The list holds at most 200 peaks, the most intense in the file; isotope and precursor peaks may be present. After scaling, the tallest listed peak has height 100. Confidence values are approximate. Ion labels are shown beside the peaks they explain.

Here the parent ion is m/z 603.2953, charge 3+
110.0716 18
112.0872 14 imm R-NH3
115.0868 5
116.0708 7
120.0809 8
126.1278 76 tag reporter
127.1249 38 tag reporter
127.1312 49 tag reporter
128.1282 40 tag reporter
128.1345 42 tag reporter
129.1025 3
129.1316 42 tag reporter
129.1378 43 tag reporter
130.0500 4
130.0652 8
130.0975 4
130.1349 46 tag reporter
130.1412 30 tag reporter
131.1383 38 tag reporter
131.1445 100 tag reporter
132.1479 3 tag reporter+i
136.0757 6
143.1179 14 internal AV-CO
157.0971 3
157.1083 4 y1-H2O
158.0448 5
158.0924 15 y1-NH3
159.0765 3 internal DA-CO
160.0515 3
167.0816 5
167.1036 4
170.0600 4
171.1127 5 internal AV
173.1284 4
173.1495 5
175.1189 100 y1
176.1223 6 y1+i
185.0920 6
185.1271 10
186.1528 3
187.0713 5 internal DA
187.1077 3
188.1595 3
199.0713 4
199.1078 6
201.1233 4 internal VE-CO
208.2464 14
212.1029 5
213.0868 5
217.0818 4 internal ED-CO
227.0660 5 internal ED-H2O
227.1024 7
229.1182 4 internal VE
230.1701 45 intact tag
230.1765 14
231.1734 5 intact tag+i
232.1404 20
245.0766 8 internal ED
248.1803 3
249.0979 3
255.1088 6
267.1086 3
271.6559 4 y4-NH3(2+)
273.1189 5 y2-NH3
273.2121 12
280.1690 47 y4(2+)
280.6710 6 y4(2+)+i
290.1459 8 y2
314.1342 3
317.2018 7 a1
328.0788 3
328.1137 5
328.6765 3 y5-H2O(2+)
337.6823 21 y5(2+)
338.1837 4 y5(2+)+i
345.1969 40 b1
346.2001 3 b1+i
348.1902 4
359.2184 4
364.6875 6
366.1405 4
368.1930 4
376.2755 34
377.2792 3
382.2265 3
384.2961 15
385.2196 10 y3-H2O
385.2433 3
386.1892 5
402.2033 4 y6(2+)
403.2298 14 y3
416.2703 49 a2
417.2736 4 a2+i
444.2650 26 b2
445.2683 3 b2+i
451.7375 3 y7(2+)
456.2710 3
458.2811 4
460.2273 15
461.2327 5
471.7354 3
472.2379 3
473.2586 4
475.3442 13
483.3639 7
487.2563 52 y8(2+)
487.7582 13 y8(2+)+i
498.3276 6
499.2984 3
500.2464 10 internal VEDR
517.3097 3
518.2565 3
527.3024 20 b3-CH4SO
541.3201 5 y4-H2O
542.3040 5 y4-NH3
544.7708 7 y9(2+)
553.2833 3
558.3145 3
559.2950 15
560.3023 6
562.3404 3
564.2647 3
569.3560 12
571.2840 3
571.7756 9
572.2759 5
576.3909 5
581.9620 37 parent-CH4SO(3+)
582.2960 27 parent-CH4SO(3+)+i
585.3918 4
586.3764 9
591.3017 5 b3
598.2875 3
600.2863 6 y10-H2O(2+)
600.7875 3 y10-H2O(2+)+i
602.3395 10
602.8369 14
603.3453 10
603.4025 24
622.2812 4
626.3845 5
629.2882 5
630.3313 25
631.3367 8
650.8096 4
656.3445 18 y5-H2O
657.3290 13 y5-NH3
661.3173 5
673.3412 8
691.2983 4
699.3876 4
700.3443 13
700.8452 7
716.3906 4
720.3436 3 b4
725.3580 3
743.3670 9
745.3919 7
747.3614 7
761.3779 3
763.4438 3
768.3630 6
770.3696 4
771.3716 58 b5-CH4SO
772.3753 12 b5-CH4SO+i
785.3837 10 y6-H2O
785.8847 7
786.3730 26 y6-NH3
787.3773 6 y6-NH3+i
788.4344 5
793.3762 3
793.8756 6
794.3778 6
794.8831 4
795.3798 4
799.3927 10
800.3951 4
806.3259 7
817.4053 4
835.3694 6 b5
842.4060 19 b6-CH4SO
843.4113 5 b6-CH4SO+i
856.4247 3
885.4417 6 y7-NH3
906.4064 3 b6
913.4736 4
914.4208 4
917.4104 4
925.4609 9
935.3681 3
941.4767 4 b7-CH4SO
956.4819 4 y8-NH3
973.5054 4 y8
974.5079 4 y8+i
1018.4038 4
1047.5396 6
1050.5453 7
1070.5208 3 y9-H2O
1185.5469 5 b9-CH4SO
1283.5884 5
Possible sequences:
1. [TMT6plex]-DVM[Oxidation]EDAVEDRLDR (99%)
Chemical formula: C70[13C]4H123N20[15N]O29S
Error: +1.1 ppm
Backbone bonds with an ion: 12 of 12
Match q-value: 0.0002
Observed mass: 1806.864 Da

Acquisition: Sample species: Homo sapiens. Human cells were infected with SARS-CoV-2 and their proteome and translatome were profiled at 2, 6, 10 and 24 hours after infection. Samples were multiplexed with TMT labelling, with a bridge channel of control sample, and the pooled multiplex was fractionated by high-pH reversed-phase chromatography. Sample conditions: run type: fraction series; material: cells; fraction: 1. Digestion protease: trypsin. Measured on Q Exactive HF (HCD).